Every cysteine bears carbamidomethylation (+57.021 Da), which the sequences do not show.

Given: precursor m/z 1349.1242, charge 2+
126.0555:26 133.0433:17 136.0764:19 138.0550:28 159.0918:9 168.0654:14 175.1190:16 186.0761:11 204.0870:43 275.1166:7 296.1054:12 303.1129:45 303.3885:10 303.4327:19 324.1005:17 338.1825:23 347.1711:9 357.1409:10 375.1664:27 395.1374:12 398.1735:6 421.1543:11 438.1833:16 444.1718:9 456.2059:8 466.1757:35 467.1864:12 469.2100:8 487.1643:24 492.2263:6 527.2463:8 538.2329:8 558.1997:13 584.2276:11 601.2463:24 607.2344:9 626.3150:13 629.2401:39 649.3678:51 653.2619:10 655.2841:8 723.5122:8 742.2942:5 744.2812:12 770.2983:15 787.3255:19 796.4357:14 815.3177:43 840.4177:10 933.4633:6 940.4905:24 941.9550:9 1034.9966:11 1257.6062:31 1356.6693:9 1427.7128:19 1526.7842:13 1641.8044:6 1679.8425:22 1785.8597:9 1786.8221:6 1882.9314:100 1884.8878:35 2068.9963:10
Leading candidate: AACYYWPGSDVAVN(hexnac)GSFPTIYR - strong
Modifications: an N-acetylhexosamine on N14; Formula: C123H173N29O38S; Calculated monoisotopic mass: 2696.2217 Da; Precursor mass error: +4.5 ppm; Share of listed intensity explained: 64%; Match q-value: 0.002; Protein: Ectonucleotide pyrophosphatase/phosphodiesterase family member 3 (Enpp3, Q6DYE8); Species: Mus musculus; Measured neutral mass: 2696.234 Da; Residues whose order the peaks leave open: A1-C3, G8-S9, G15-S16, P18-I20
Ions assigned: {"y1": 175.12, "y2": 338.18, "y5": 649.37, "y6": 796.44, "y8": 940.49, "y9": 1257.61, "y10": 1356.67, "y11": 1427.71, "y12": 1526.78, "y13": 1641.80, "y15": 1785.86, "y16": 1882.93, "y16 2+": 941.96, "y17": 2069.00, "y17 2+": 1035.00, "b3": 303.11, "b4": 466.18, "b5": 629.24, "b6": 815.32, "y16-NH3 2+": 933.46, "a3": 275.12, "a4": 438.18, "a5": 601.25, "a6": 787.33, "int(CY-CO)": 296.11, "int(CY)": 324.10, "int(PGSD)": 357.14, "int(ACY)": 395.14, "int(PGSDV)": 456.21, "int(CYY)": 487.16, "int(PGSDVA)": 527.25, "int(ACYY)": 558.20, "imm. C(cam)": 133.04, "imm. Y": 136.08, "imm. W": 159.09}

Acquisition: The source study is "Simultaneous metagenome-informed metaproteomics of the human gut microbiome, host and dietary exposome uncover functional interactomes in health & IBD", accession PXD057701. Species in the dataset: Homo sapiens and Mus musculus. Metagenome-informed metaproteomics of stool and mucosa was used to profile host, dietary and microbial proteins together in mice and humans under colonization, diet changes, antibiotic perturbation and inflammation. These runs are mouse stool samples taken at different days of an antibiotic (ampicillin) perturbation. The digest was prepared with trypsin. Fragmentation was done with HCD.